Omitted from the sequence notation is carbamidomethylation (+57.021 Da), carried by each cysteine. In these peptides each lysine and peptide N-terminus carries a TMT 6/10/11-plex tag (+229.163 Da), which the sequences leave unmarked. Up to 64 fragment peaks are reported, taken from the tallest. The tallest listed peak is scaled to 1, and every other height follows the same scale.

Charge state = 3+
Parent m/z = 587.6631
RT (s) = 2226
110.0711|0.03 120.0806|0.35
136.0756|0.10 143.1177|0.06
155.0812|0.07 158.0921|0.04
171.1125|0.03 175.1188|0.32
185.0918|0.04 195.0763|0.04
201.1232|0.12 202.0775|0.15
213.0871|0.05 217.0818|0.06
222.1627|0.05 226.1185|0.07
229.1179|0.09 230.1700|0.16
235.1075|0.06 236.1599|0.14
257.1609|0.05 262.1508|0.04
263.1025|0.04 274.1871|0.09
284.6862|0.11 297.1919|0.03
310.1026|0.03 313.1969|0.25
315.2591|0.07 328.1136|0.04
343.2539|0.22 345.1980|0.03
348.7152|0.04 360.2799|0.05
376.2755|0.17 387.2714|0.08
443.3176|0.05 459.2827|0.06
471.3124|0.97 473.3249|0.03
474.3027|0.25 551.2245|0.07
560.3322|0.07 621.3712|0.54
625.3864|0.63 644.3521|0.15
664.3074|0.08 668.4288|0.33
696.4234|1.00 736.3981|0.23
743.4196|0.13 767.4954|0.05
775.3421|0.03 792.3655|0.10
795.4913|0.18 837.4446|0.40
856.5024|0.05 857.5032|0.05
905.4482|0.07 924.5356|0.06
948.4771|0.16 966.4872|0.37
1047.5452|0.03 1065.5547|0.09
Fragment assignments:
ion	m/z
b(5)	696.4234
b(2)	471.3124
b(4)	625.3864
y(5)	621.3712
y(7)	837.4446
y(8)	966.4872
imm(F)	120.0806
a(5)	668.4288
y(1)	175.1188
y(4)	474.3027
y(6)	736.3981
b(1)	343.2539
b(6)	795.4913
tag ion	230.1700
y(8)-H2O	948.4771
SL internal	201.1232
y(9)	1065.5547
VE internal	229.1179
y(2)	274.1871
y(3)	387.2714
PG internal	155.0812
QP internal	226.1185
a(1)	315.2591
TD internal	217.0818
FS internal	235.1075
AV-CO internal	143.1177
b(7)	924.5356
y(2)-NH3	257.1609
a(2)	443.3176
a(6)	767.4954
DF internal	263.1025
y(1)-NH3	158.0921
y(9)-H2O	1047.5452
AV internal	171.1125
Peptide matches:
- IQPGAVETDFSLVR	0.99
PTMs: only the fixed ones
Chemical formula: C76[13C]4H130N19[15N]O24
Intensity explained: 76%
Cleavages seen: 12 of 13
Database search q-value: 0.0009
Protein: SDR family NAD(P)-dependent oxidoreductase (EU348_19190, A0A411DS69)
Cleavage: one end was not made by the enzyme
Order taken from the database: P3-G4

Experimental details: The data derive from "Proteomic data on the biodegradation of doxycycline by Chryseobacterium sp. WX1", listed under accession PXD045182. This one is from Chryseobacterium sp. P567. Experimental condition: strain: WX1; material: cells; time: 24 h; medium: doxycycline degradation medium. Proteins were cut into peptides with trypsin. Spectra were acquired by HCD fragmentation; the instrument was Orbitrap Exploris 480.